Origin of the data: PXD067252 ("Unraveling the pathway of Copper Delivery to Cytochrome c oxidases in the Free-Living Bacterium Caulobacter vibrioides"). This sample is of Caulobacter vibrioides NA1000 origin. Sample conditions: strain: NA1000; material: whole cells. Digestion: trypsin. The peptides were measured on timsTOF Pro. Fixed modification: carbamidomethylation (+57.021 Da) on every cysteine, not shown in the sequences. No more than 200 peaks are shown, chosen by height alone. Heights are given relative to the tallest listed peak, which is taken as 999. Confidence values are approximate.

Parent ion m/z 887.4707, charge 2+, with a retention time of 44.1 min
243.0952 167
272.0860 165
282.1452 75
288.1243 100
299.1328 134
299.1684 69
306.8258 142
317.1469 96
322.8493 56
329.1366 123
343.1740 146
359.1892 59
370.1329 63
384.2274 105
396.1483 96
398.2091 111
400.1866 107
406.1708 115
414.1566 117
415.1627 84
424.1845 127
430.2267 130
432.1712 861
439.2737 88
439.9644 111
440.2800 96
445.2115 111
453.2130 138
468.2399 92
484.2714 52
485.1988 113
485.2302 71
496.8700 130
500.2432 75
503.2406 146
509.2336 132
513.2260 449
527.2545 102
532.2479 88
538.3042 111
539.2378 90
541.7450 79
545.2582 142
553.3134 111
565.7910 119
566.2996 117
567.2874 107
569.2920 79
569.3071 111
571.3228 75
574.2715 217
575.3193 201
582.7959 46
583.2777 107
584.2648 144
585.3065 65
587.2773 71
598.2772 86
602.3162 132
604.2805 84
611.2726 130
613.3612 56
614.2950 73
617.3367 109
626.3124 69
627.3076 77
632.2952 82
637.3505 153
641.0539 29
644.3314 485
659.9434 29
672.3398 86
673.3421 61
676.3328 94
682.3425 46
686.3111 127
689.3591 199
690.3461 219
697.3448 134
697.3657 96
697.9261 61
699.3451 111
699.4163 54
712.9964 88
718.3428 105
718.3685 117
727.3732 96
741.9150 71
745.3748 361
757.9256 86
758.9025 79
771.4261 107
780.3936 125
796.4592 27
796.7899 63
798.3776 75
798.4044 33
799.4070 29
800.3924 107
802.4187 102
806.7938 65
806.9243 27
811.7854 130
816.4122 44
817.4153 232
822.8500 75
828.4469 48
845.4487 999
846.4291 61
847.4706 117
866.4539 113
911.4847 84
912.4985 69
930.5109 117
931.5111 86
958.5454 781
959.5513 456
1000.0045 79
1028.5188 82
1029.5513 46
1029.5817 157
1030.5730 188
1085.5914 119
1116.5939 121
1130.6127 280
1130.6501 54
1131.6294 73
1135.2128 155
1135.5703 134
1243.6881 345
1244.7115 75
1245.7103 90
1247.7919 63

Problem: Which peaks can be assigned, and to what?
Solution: 299.1328 b4-H2O | 317.1469 b4 | 384.2274 internal LGVN | 414.1566 b5-H2O | 432.1712 b5 | 445.2115 y4-NH3 | 513.2260 b6-H2O | 575.3193 y5 | 613.3612 y12-H2O^2 | 626.3124 b7-H2O | 644.3314 b7 | 672.3398 y6-NH3 | 673.3421 y6-NH3+i | 689.3591 y6 | 727.3732 b8-H2O | 745.3748 b8 | 798.4044 b9-H2O | 799.4070 b9-H2O+i | 806.9243 y16-NH3^2 | 816.4122 b9 | 845.4487 y8 | 911.4847 b10-H2O | 958.5454 y9 | 959.5513 y9+i | 1029.5817 y10 | 1085.5914 b12 | 1130.6127 y11 | 1243.6881 y12

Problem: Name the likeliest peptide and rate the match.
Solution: SGTADVLTALGVNIDATR [99%]

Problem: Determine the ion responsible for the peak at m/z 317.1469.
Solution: The ion observed at m/z 317.1469 is b4. It represents the first 4 residues (SGTA), charge 1+.

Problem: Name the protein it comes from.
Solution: Anthranilate phosphoribosyltransferase (trpD, B8GWP8), residues 120 to 137.

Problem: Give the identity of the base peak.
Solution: The ion y8 accounts for m/z 845.4487: the last 8 residues (GVNIDATR), charge 1+.